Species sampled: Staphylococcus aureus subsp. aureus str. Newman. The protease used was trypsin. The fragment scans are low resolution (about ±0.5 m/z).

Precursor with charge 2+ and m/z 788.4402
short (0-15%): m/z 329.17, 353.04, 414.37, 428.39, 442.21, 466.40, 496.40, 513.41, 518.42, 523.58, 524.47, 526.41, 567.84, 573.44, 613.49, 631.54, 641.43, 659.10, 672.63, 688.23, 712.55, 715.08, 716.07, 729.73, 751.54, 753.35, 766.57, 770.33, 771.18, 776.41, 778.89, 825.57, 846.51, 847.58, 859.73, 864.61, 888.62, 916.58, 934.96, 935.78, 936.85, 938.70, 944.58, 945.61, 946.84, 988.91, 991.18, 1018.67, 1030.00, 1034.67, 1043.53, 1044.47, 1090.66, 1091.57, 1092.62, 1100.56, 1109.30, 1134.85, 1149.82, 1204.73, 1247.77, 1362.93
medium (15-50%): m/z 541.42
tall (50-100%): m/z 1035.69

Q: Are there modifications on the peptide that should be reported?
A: Yes - a heavy SILAC label on R14.

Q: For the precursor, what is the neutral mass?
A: It comes to 1574.866 Da, via (m/z − 1.00728) × 2.

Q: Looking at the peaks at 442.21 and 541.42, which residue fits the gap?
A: The step is 99.21; valine (V) has residue mass 99.07 and matches it.

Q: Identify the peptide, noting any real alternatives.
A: NVDIVPIIADVQNR(+10.01), probability 99%

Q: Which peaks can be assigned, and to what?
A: 1035.69 is y9; 541.42 is b5; 1134.85 is y10; 442.21 is b4; 712.55 is y6; 329.17 is b3; 825.57 is y7; 641.43 is y5; 524.47 is b5-NH3; 1362.93 is y12; 846.51 is b8-H2O; 864.61 is b8; 518.42 is y9 2+; 935.78 is b9; 513.41 is a5; 751.54 is b7; 526.41 is y4; 1149.82 is b11

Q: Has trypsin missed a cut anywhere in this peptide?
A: None present.

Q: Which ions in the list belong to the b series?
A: b3, b4, b5, b7, b8, b9 and b11.

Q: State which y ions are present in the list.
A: y4, y5, y6, y7, y9, y10 and y12.